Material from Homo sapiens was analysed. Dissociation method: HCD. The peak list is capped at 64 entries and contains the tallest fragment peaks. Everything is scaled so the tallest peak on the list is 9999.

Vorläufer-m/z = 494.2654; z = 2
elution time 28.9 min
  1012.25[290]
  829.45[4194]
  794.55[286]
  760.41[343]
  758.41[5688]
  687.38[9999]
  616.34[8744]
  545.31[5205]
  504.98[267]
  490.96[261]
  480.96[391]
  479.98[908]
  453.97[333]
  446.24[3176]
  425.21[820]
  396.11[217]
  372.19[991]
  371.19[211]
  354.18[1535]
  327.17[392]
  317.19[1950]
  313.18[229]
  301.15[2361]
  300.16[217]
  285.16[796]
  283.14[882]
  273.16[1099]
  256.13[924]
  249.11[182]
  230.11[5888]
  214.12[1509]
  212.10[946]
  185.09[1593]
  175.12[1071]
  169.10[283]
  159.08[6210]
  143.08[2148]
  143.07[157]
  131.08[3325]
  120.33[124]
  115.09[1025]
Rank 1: SAAAAAVEAAR
ID confidence: 0.99
Mods: none
Calculated monoisotopic mass: 986.5145 Da
Precursor error: +1.8 ppm
Order not shown by the fragments: S1-A2
Fragment ions:
  1012.25[290] <unknown>
  829.45[4194] <y9>
  794.55[286] <unknown>
  760.41[343] <unknown>
  758.41[5688] <y8>
  687.38[9999] <y7>
  616.34[8744] <y6>
  545.31[5205] <y5>
  504.98[267] <unknown>
  490.96[261] <unknown>
  480.96[391] <unknown>
  479.98[908] <unknown>
  453.97[333] <unknown>
  446.24[3176] <y4>
  425.21[820] <b6-H2O>
  396.11[217] <unknown>
  372.19[991] <b5>
  371.19[211] <y8-NH3++>
  354.18[1535] <b5-H2O>
  327.17[392] <unknown>
  317.19[1950] <y3>
  313.18[229] <unknown>
  301.15[2361] <b4>
  300.16[217] <y6-NH3++>
  285.16[796] <internal AAAA>
  283.14[882] <b4-H2O>
  273.16[1099] <y5++>
  256.13[924] <unknown>
  249.11[182] <unknown>
  230.11[5888] <b3>
  214.12[1509] <internal AAA>
  212.10[946] <b3-H2O>
  185.09[1593] <unknown>
  175.12[1071] <y1>
  169.10[283] <unknown>
  159.08[6210] <b2>
  143.08[2148] <internal AA>
  143.07[157] <unknown>
  131.08[3325] <a2>
  120.33[124] <unknown>
  115.09[1025] <internal AA-CO>